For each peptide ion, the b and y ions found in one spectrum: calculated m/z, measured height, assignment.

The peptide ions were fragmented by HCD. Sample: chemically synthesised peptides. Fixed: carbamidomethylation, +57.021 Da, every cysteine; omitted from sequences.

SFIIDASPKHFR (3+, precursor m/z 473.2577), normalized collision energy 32
(175.119, 240) <y1>
(230.127, 20) <y3++>
(235.108, 549) <b2>
(294.174, 20) <y4++>
(322.187, 120) <y2>
(342.701, 340) <y5++>
(348.192, 60) <b3>
(386.217, 220) <y6++>
(421.735, 330) <y7++>
(459.246, 220) <y3>
(479.249, 729) <y8++>
(535.791, 999) <y9++>
(576.303, 10) <b5>
(587.341, 70) <y4>
(592.333, 659) <y10++>
(665.867, 20) <y11++>
(684.394, 619) <y5>
(771.426, 220) <y6>
(842.463, 210) <y7>
(957.490, 579) <y8>
(1070.574, 60) <y9>

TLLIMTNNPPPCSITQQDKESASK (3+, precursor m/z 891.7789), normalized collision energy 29
(147.113, 30) <y1>
(215.139, 200) <b2>
(234.145, 20) <y2>
(328.223, 210) <b3>
(392.214, 40) <y4>
(441.307, 50) <b4>
(521.257, 20) <y5>
(561.275, 30) <y10++>
(572.348, 20) <b5>
(649.352, 20) <y6>
(764.378, 20) <y7>
(789.875, 70) <y14++>
(838.401, 200) <y15++>
(886.928, 609) <y16++>
(892.437, 999) <y8>
(901.481, 30) <b8>
(943.949, 70) <y17++>
(1000.971, 40) <y18++>
(1051.495, 80) <y19++>
(1117.015, 60) <y20++>
(1121.543, 40) <y10>
(1173.557, 20) <y21++>
(1234.627, 20) <y11>
(1578.743, 40) <y14>
(1675.796, 50) <y15>

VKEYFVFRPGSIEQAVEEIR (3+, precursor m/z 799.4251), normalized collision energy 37
(175.119, 274) <y1>
(228.171, 241) <b2>
(288.203, 527) <y2>
(357.213, 252) <b3>
(417.246, 121) <y3>
(520.277, 22) <b4>
(546.288, 77) <y4>
(645.357, 66) <y5>
(655.848, 11) <b11++>
(664.346, 44) <y12++>
(667.345, 22) <b5>
(716.394, 99) <y6>
(742.397, 77) <y13++>
(766.413, 33) <b6>
(815.931, 198) <y14++>
(844.452, 143) <y7>
(865.465, 263) <y15++>
(938.999, 472) <y16++>
(973.495, 66) <y8>
(1020.531, 680) <y17++>
(1069.583, 11) <b8>
(1085.052, 999) <y18++>
(1149.100, 55) <y19++>
(1173.611, 11) <y10>
(1230.632, 33) <y11>
(1310.689, 22) <b11>
(1327.685, 373) <y12>

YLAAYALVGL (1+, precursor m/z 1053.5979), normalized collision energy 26
(277.155, 60) <b2>
(288.192, 50) <y3>
(348.192, 160) <b3>
(419.229, 290) <b4>
(582.292, 320) <b5>
(635.376, 50) <y6>
(653.329, 989) <b6>
(766.413, 999) <b7>
(865.482, 539) <b8>
(922.503, 190) <b9>

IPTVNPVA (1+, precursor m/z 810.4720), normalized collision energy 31
(189.123, 60) <y2>
(211.144, 170) <b2>
(286.176, 679) <y3>
(312.192, 250) <b3>
(400.219, 420) <y4>
(411.260, 230) <b4>
(525.303, 999) <b5>
(622.356, 160) <b6>
(697.388, 270) <y7>
(721.424, 220) <b7>

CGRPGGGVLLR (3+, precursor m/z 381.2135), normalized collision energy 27
(175.119, 210) <y1>
(187.584, 20) <b3++>
(201.147, 70) <y3++>
(250.681, 20) <y4++>
(264.621, 10) <b5++>
(288.203, 390) <y2>
(293.132, 30) <b6++>
(321.642, 70) <b7++>
(371.177, 20) <b8++>
(374.160, 70) <b3>
(384.740, 70) <y8++>
(401.287, 889) <y3>
(462.791, 80) <y9++>
(491.301, 999) <y10++>
(500.355, 90) <y4>
(528.235, 30) <b5>
(557.377, 70) <y5>
(585.256, 50) <b6>
(614.398, 60) <y6>
(642.278, 340) <b7>
(671.420, 90) <y7>
(741.346, 80) <b8>
(768.473, 90) <y8>
(854.430, 10) <b9>

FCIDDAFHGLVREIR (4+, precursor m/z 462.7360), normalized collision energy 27
(175.119, 30) <y1>
(288.203, 30) <y2>
(308.106, 180) <b2>
(327.198, 90) <y8+++>
(376.221, 40) <y9+++>
(399.900, 70) <y10+++>
(421.764, 160) <y7++>
(438.242, 120) <y11+++>
(476.585, 230) <y12+++>
(490.293, 270) <y8++>
(514.279, 430) <y13+++>
(563.828, 200) <y9++>
(567.623, 300) <y14+++>
(599.346, 210) <y10++>
(651.244, 20) <b5>
(656.860, 410) <y11++>
(714.373, 999) <y12++>
(722.281, 10) <b6>
(770.915, 50) <y13++>

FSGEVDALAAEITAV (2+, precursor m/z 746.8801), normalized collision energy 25
(118.086, 226) <y1>
(189.123, 919) <y2>
(235.108, 226) <b2>
(290.171, 483) <y3>
(403.255, 242) <y4>
(421.172, 467) <b4>
(520.240, 242) <b5>
(819.388, 548) <b8>
(890.425, 741) <b9>
(961.463, 387) <b10>
(1090.505, 999) <b11>

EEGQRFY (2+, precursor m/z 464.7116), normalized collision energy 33
(182.081, 779) <y1>
(259.092, 40) <b2>
(329.150, 80) <y2>
(485.251, 330) <y3>
(600.274, 80) <b5>
(613.309, 100) <y4>
(670.331, 999) <y5>
(799.373, 80) <y6>

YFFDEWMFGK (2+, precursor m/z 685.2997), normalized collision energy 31
(147.113, 46) <y1>
(204.134, 184) <y2>
(311.139, 384) <b2>
(351.203, 400) <y3>
(482.243, 261) <y4>
(573.234, 15) <b4>
(668.323, 200) <y5>
(797.365, 200) <y6>
(912.392, 369) <y7>
(1059.460, 999) <y8>
(1206.529, 184) <y9>

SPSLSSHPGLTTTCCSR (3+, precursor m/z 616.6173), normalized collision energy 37
(175.119, 110) <y1>
(185.092, 430) <b2>
(262.151, 40) <y2>
(272.124, 100) <b3>
(342.134, 20) <y5++>
(385.208, 30) <b4>
(422.182, 80) <y3>
(472.240, 20) <b5>
(576.760, 140) <y10++>
(582.212, 170) <y4>
(645.290, 50) <y11++>
(683.260, 220) <y5>
(696.331, 20) <b7>
(732.322, 70) <y13++>
(784.308, 280) <y6>
(788.864, 50) <y14++>
(832.380, 180) <y15++>
(885.355, 330) <y7>
(963.489, 10) <b10>
(998.439, 110) <y8>
(1055.461, 250) <y9>
(1152.514, 999) <y10>
(1289.573, 10) <y11>
(1376.604, 10) <y12>
(1463.637, 10) <y13>